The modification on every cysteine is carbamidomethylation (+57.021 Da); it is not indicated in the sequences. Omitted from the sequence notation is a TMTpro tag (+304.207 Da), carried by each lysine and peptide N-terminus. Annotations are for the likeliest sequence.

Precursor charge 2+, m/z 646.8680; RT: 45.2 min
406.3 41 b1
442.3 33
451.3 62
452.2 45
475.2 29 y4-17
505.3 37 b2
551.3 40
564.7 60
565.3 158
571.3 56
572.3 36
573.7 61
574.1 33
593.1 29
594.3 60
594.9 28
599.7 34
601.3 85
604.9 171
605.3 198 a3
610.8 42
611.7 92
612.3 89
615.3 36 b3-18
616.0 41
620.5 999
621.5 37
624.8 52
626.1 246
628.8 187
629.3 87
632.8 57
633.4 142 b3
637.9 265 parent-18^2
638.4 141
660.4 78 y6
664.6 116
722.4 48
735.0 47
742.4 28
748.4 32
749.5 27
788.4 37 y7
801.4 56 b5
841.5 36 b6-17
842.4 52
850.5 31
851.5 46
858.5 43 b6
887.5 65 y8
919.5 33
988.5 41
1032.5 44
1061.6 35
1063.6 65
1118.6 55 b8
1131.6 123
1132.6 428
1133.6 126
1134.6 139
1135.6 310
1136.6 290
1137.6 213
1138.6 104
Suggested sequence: TVQPAGPYR
Confidence: highly likely
Formula: C52[13C]7H94N14[15N]2O16
Calculated mass: 1291.7209 Da
Mass error: +0.4 ppm
Share of listed intensity explained: 17%
Backbone bonds with an ion: 6 of 8
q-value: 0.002
Source protein: Siderophore biosynthesis non-ribosomal peptide synthetase modules, Bacillibactin synthetase component F (KY5_4567, A0A291QDQ7)
Species: Streptomyces formicae
Neutral mass: 1291.721 Da

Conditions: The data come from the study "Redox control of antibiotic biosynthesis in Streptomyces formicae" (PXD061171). This sample is of Streptomyces formicae origin. Experimental condition: material: whole-cell biomass; medium: SFM agar; time: 5 days growth. The digestion used trypsin. Fragmentation was carried out by CID, with Orbitrap Eclipse as the instrument. Fragment tolerance: 0.5 m/z.